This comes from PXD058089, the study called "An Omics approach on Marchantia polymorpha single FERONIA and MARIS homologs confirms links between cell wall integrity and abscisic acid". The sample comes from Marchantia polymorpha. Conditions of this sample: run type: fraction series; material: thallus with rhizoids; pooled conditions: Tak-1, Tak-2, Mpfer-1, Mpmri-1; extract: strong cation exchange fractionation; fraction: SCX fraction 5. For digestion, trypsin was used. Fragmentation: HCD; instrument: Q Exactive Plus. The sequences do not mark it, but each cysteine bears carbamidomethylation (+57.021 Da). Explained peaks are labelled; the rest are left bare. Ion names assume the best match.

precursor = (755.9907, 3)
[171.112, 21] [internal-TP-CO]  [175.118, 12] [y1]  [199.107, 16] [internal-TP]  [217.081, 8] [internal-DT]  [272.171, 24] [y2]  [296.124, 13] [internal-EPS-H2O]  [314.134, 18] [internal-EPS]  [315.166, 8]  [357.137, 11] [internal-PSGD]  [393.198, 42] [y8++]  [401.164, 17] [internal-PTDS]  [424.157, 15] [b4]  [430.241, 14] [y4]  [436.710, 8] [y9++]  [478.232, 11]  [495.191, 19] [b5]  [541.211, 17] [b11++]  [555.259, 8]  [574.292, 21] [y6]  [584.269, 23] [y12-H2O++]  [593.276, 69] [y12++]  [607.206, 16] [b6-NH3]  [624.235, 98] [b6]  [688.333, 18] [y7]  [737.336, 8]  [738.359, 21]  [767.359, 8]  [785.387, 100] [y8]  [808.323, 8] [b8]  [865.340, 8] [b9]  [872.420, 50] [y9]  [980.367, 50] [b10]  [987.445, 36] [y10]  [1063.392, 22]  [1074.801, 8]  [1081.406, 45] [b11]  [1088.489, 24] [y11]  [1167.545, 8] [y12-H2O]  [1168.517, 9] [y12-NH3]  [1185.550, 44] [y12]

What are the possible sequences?
NGDHAEPSGDTPTDSPNGSGTPR [0.99]

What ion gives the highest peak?
At m/z 785.387: y8, corresponding to the last 8 residues (PNGSGTPR), charge 1+.

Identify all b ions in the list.
b4, b5, b6, b8, b9, b10 and b11.

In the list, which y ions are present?
y1, y2, y4, y6, y7, y8, y9, y10, y11 and y12.

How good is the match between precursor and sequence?
theoretical_mz=755.9916; error=-1.2 ppm.